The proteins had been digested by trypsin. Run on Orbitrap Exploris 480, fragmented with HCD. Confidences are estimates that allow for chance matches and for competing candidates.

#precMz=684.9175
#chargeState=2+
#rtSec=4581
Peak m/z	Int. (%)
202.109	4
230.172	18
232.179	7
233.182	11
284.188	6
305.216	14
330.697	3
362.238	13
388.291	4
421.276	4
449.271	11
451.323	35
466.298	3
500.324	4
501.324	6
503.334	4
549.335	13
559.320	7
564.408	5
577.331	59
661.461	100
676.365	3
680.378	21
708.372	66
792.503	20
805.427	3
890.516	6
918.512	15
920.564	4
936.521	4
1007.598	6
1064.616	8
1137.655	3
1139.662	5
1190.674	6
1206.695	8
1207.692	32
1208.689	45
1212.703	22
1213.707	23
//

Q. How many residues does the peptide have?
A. Length: 7 residues.

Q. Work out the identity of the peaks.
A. tag ion (305.216); b1 (362.238); a2 (421.276); b2 (449.271); y1 (451.323); a3 (549.335); b3-H2O (559.320); y2 (564.408); b3 (577.331); y3 (661.461); a4 (680.378); b4 (708.372); y4 (792.503); b5 (805.427); a6 (890.516); b6 (918.512); y5 (920.564); y6 (1007.598)

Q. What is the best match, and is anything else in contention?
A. (+304.21)-GSQMPLK(+304.21)
Confidence: secure
Alternative assignments: none

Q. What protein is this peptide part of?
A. Fasciculation and elongation protein zeta-1 (Fez1, Q8K0X8), residues 307 to 313.

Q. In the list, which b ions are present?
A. b1, b2, b3, b4, b5 and b6.

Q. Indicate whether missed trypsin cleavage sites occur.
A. No missed sites.

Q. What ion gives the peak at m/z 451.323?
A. The peak at m/z 451.323 is assigned to y1, which represents the last residue (K), charge 1+.